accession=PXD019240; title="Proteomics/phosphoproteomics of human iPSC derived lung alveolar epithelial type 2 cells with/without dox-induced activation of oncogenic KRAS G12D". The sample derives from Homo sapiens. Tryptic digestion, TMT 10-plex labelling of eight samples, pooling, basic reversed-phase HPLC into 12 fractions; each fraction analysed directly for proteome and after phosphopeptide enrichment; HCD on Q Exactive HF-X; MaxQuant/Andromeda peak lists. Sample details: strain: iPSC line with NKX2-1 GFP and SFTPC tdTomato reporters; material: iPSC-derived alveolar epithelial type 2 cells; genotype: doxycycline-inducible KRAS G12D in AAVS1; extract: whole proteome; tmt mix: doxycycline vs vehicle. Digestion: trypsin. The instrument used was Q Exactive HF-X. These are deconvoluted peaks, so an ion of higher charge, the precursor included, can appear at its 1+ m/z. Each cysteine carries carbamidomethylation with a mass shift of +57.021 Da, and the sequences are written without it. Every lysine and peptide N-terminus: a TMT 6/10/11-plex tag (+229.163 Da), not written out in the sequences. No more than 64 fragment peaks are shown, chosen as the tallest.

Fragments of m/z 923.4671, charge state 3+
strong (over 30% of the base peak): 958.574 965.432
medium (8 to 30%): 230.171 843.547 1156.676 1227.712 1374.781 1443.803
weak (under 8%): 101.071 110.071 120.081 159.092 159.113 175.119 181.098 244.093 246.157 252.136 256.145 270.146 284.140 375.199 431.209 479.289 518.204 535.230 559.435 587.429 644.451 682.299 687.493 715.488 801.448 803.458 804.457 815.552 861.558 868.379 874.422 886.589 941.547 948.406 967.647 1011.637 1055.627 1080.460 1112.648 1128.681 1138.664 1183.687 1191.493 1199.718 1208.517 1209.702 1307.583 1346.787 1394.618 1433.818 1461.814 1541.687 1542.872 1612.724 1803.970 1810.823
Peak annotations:
mz,ion
101.071,imm. Q
120.081,imm. F
159.092,imm. W
175.119,y1
230.171,cleaved tag
244.093,int(QD)
246.157,y2
252.136,int(PTA-H2O)
256.145,int(PW-CO)
270.146,int(PTA)
284.140,int(PW)
375.199,y3
431.209,int(PWF)
518.204,y4-NH3
535.230,y4
559.435,a1
587.429,b1
644.451,b2
682.299,y5
687.493,a3
715.488,b3
815.552,a4
843.547,b4
868.379,y6
941.547,b5-NH3
948.406,y7-NH3
958.574,b5
965.432,y7
1055.627,b6
1080.460,y8
1128.681,a7
1138.664,b7-H2O
1156.676,b7
1191.493,y9-NH3
1199.718,a8
1208.517,y9
1209.702,b8-H2O
1227.712,b8
1307.583,y10
1346.787,a9
1374.781,b9
1394.618,y11
1433.818,a10
1443.803,b10-H2O
1461.814,b10
1541.687,y12
1542.872,b11-H2O
1612.724,y13
1803.970,b13
1810.823,y15
Proposed peptide: KGAQDPTAFSVQDPWFCEAR, probability 99%
Precursor mass error: +0.0 ppm | Intensity explained: 91% | Cleavages seen: 19 of 19 | From protein: Lysine-rich nucleolar protein 1 (KNOP1, Q1ED39) | Taxon: Homo sapiens | Neutral mass: 2767.379 Da